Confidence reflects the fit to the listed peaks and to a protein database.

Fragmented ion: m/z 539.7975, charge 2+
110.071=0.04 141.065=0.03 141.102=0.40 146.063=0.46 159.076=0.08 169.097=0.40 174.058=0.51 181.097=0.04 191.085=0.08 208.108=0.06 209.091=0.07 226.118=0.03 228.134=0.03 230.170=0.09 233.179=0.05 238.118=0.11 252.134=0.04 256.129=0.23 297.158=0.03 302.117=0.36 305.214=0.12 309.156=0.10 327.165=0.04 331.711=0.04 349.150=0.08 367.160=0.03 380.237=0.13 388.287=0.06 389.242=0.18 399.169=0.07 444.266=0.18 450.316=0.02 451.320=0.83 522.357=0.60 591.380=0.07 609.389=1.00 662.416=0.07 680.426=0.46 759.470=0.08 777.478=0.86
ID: [Acetyl]-MQPASAK[TMTpro]
Assignment confidence: secure, 99%
Formula: C40[13C]7H80N10[15N]2O14S | Calculated monoisotopic mass: 1077.5813 Da | Precursor mass error: -0.8 ppm | Intensity explained: 90% | Bonds covered: 6 of 6 | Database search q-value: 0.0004 | Source protein: Prostaglandin E synthase 3 (PTGES3, Q15185) | Species: Homo sapiens | Precursor neutral mass: 1077.580 Da | Stretches of unproven order: none
Peak identities:
  141.065 internal AS-18
  141.102 internal PA-28
  146.063 a1
  159.076 internal AS
  169.097 internal PA
  174.058 b1
  226.118 internal QP
  238.118 internal PAS-18
  256.129 internal PAS
  297.158 internal QPA
  302.117 b2
  305.214 intact tag
  327.165 internal PASA
  331.711 y4-18^2
  380.237 y5-18^2
  389.242 y5^2
  399.169 b3
  444.266 y6-18^2
  451.320 y1
  522.357 y2
  591.380 y3-18
  609.389 y3
  662.416 y4-18
  680.426 y4
  759.470 y5-18
  777.478 y5

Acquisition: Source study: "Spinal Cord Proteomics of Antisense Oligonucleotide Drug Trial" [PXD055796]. Sampled organism(s): Homo sapiens. Peptides were generated by digestion with trypsin. Run on Orbitrap Astral, fragmented with HCD.